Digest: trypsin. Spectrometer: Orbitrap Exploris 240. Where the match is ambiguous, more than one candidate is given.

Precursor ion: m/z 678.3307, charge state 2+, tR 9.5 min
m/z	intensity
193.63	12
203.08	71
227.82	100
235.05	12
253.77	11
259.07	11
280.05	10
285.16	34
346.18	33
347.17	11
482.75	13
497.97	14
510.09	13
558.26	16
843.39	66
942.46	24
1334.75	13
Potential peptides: {"NGLEVGVEPDGNR": "90%"}
PTMs: none | Elemental formula: C55H90N18O22 | Mass error: -0.6 ppm | Bond coverage: 5 of 12 | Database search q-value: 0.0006
Annotated peaks: 843.39 -> y8, 285.16 -> b3, 346.18 -> y3, 942.46 -> y9, 558.26 -> y5